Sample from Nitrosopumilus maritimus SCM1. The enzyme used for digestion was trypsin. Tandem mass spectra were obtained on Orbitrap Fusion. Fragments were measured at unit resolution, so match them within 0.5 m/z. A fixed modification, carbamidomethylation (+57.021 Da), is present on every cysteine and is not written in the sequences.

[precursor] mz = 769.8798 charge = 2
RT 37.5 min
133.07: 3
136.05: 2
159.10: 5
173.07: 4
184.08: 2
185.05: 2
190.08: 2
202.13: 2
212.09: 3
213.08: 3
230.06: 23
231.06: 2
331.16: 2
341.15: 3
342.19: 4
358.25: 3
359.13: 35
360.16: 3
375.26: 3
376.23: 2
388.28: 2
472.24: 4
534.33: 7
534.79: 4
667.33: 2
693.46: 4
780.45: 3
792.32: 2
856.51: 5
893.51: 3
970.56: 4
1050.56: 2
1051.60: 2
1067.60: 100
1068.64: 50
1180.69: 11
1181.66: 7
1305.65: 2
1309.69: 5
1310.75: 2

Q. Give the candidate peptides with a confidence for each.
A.
1) NDELPNYYEILR (99%)

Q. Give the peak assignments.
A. 136.05 (immonium Y); 202.13 (a2); 212.09 (b2-H2O); 230.06 (b2); 331.16 (a3); 341.15 (b3-H2O); 342.19 (b3-NH3); 359.13 (b3); 360.16 (b3 13C); 472.24 (b4); 534.33 (y8++); 693.46 (y5); 856.51 (y6); 970.56 (y7); 1050.56 (y8-NH3); 1067.60 (y8); 1068.64 (y8 13C); 1180.69 (y9); 1181.66 (y9 13C); 1309.69 (y10); 1310.75 (y10 13C)

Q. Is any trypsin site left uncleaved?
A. No missed cleavages.

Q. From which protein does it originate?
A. Heat shock protein DnaJ domain protein (Nmar_0737, A9A4E4), residues 112 to 123.

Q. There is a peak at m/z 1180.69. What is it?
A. Peak at m/z 1180.69, assigned y9: the last 9 residues (LPNYYEILR), charge 1+.

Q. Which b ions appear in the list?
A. b2, b3 and b4.